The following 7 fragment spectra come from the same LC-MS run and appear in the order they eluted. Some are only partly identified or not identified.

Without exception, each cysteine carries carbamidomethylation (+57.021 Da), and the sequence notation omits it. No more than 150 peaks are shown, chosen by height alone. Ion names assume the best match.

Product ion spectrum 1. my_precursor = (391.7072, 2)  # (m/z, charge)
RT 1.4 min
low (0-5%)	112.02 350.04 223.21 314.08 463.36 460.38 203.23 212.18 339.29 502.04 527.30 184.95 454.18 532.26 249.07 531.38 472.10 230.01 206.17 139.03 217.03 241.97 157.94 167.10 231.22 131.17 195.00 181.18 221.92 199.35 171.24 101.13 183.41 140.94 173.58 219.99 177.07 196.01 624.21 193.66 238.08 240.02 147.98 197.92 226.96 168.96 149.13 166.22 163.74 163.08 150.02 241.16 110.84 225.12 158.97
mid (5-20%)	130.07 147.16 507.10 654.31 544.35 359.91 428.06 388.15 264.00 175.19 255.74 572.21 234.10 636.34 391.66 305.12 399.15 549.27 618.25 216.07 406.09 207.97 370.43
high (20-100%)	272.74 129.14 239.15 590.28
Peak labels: 147.16 is y1; 234.10 is y2; 305.12 is y3; 654.31 is y6; 549.27 is b5; 129.14 is y1-H2O; 216.07 is y2-H2O; 388.15 is y4-H2O; 532.26 is b5-NH3; 618.25 is b6-H2O
Candidate: KM(+15.99)TTASK
Certainty: 95%
Chemical formula: C31H59N9O12S
Matched intensity: 23%
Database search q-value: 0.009

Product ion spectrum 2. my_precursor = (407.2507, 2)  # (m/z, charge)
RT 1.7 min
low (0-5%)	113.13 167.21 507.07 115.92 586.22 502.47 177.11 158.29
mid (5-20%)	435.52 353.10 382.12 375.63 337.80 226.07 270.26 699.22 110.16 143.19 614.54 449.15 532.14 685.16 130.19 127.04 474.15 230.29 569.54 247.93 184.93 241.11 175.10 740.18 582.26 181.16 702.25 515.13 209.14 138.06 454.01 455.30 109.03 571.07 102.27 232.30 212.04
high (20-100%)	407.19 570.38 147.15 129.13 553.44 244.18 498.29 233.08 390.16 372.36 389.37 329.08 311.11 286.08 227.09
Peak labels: 147.15 is y1; 244.18 is y2; 515.13 is y4; 614.54 is y5; 455.30 is b4; 570.38 is b5; 129.13 is y1-H2O; 227.09 is y2-NH3
Candidate: KAVRDPK
Certainty: 95%
Chemical formula: C35H64N12O10
Matched intensity: 29%
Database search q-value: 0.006

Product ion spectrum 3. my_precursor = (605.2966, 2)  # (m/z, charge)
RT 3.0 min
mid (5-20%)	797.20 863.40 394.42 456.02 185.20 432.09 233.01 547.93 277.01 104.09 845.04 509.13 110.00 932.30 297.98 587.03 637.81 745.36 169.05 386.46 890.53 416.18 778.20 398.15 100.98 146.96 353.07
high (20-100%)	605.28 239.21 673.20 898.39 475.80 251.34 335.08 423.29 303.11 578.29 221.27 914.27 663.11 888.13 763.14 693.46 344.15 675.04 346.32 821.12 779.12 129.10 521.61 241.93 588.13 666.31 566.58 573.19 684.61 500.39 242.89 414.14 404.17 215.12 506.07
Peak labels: no ion series assigned
Candidate: no confident match

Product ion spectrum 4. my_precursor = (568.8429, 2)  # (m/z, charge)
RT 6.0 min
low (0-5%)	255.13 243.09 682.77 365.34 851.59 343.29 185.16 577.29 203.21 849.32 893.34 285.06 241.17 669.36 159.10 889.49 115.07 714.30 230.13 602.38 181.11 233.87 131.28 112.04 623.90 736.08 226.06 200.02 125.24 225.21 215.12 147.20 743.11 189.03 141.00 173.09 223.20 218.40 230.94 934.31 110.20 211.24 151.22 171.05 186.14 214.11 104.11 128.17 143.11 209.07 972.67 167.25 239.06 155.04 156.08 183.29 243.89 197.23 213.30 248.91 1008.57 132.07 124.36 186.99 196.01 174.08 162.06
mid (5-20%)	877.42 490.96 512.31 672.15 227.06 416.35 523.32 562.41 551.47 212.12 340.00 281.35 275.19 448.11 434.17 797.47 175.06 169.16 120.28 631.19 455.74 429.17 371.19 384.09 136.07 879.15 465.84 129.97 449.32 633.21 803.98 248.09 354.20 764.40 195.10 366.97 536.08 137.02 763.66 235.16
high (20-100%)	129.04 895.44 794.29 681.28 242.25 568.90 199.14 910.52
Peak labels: 797.47 is y6; 910.52 is y7; 512.31 is y8++; 227.06 is b2; 340.00 is b3; 129.04 is y1-H2O; 199.14 is a2
Candidate: LLLDIRHEK
Certainty: 55%

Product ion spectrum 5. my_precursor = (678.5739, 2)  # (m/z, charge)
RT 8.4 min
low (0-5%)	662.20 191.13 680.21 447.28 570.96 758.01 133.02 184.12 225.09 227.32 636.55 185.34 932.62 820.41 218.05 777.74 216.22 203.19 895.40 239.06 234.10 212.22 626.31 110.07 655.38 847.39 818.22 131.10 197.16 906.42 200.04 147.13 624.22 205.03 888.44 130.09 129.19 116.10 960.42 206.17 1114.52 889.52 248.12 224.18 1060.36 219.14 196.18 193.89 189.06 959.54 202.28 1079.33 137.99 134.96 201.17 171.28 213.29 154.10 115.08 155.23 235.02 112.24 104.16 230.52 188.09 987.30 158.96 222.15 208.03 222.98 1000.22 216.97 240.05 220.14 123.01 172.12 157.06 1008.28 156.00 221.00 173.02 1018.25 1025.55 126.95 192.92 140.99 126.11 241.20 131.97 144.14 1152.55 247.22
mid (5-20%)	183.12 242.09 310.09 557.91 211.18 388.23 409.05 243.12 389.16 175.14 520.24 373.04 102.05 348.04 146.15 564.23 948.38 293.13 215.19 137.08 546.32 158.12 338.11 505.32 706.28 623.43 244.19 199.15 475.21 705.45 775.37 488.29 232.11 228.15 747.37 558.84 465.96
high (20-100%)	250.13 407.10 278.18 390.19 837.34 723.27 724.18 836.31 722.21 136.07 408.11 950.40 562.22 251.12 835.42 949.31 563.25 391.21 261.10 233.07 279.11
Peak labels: no ion series assigned
Candidate: not identified

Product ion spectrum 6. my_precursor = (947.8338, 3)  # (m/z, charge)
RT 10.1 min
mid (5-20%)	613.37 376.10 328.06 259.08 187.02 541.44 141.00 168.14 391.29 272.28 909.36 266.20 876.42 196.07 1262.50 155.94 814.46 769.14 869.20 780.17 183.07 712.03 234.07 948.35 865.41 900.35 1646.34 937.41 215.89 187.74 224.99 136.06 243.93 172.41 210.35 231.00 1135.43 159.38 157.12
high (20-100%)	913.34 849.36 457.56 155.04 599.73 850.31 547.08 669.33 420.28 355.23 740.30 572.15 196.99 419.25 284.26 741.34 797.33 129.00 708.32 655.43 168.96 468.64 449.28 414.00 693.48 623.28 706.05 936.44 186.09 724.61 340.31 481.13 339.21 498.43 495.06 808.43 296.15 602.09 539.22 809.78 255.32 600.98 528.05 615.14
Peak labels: 272.28 is y2; 572.15 is y5; 913.34 is y8; 599.73 is y11++; 669.33 is b8; 740.30 is b9; 419.25 is b10++; 936.44 is b11; 468.64 is b11++; 547.08 is b13++; 1262.50 is b15; 724.61 is b17++; 183.07 is b2-NH3; 937.41 is b11 iso1
Candidate: KAVQGGGAAPVVGAVQGPVPGMPPM(+15.99)TQAPR
Certainty: 85%
Chemical formula: C123H205N37O36S2
Matched intensity: 25%
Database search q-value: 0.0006

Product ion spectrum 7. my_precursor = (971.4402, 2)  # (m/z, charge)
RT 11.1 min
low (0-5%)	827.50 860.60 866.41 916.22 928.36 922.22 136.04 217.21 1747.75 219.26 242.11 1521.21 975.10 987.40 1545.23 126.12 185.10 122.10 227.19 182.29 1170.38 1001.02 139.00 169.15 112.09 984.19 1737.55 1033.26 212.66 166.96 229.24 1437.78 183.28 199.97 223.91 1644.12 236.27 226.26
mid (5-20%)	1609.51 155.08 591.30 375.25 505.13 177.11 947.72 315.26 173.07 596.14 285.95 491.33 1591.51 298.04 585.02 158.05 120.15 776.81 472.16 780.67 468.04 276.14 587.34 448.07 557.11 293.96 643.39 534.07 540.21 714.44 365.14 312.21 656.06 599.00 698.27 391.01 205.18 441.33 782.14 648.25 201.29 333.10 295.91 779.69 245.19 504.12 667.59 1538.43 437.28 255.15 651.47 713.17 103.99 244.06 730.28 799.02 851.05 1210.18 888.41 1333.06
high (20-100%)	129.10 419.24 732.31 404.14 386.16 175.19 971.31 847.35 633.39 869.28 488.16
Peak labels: 175.19 is y1; 419.24 is y3; 534.07 is y4; 633.39 is y5; 732.31 is y6; 847.35 is y7; 1538.43 is y13; 1609.51 is y14; 869.28 is y15++; 205.18 is b2; 333.10 is b3; 404.14 is b4; 505.13 is b5; 158.05 is y1-NH3; 714.44 is y6-H2O; 1591.51 is y14-H2O; 315.26 is b3-H2O; 386.16 is b4-H2O; 488.16 is b5-NH3; 177.11 is a2; 103.99 is imm. M; 120.15 is imm. F
Candidate: GFKATDCEGEDVVDMLR
Certainty: 99%
Chemical formula: C80H128N22O30S2
Matched intensity: 40%
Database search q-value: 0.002

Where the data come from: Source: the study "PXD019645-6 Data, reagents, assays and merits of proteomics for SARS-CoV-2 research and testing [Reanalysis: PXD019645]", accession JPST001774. Digestion enzyme: trypsin. Data were collected on Orbitrap Fusion Lumos. Fragment masses are of low resolution, good to about 0.5 m/z.